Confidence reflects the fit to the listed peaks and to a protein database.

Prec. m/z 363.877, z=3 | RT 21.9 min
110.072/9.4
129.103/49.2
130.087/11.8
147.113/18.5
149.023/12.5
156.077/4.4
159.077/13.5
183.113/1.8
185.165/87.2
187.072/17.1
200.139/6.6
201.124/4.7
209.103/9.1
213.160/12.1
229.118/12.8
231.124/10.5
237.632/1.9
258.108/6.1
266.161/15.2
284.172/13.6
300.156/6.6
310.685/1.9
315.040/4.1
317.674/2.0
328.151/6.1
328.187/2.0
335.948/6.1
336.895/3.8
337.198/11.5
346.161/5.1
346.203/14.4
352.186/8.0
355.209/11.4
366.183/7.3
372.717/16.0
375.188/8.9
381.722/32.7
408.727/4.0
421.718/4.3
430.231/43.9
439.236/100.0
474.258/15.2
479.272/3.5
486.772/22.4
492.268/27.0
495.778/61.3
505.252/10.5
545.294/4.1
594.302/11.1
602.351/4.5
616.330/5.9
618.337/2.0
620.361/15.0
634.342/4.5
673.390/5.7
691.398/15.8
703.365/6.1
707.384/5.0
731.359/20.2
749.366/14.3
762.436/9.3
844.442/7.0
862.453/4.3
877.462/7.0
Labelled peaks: {"y1": 147.113, "y2": 284.172, "y3": 355.209, "y4": 492.268, "y5": 620.361, "y5++": 310.685, "y6": 691.398, "y6++": 346.203, "y7": 762.436, "y7++": 381.722, "y8": 877.462, "y8++": 439.236, "y9++": 495.778, "b2": 213.160, "b3": 328.187, "y1-H2O": 129.103, "y1-NH3": 130.087, "y2-H2O": 266.161, "y3-H2O": 337.198, "y4-H2O": 474.258, "y8-H2O++": 430.231, "y9-H2O++": 486.772, "a2": 185.165, "internal-DA-CO": 159.077, "internal-DA": 187.072, "internal-AK": 200.139, "internal-ID-CO": 201.124, "internal-HA": 209.103, "internal-ID": 229.118, "internal-DAA": 258.108, "internal-IDA": 300.156, "internal-HAH": 346.161, "H immonium": 110.072}
Potential peptides: {"VIDAAKHAHK": "99%"}
Mods: none
Molecular formula: C48H80N16O13
Theoretical neutral mass: 1088.6091 Da
Share of listed intensity explained: 77%
Taxon: Homo sapiens
Observed mass: 1088.609 Da
Order taken from the database: none

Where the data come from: organism=Homo sapiens. Peptides were produced with trypsin as the protease. Fragmentation = HCD.